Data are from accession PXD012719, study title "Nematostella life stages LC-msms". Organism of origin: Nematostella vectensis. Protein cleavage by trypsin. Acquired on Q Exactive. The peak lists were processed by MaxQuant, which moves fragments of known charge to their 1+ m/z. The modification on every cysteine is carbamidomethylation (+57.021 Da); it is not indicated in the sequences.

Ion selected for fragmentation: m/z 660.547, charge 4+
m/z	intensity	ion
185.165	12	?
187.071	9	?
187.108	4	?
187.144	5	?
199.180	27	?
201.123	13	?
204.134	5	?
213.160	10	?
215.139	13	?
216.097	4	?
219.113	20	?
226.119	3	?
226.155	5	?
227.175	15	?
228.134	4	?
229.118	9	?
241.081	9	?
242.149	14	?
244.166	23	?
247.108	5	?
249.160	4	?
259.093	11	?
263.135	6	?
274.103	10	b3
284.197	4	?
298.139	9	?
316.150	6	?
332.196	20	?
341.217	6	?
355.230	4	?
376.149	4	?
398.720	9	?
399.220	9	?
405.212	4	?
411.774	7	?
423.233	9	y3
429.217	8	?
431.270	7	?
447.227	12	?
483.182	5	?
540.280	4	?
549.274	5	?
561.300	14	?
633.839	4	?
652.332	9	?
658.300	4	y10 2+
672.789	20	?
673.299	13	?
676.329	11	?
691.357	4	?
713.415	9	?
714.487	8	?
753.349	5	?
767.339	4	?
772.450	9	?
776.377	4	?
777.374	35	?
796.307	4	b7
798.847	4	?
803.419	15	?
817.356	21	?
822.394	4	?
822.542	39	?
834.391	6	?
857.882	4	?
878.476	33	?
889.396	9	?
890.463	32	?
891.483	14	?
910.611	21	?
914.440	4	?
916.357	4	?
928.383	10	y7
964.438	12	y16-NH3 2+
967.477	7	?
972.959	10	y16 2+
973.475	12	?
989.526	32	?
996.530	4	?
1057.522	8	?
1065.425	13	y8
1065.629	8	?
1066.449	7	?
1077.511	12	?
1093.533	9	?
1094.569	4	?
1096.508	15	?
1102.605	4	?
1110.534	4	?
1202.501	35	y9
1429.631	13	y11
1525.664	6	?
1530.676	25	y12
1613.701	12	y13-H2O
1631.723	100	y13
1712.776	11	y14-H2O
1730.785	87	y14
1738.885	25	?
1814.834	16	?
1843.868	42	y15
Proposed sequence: SGEEEYTLVTTNLHHECTDTFR
Estimated probability: 0.99
Explained intensity: 31%
Bonds covered: 12 of 21
Protein: SPC3 (NEMVEDRAFT_v1g129977, A7SSI6)
Order taken from the database: S1-E3, E4-Y6, E16-D19, T20-R22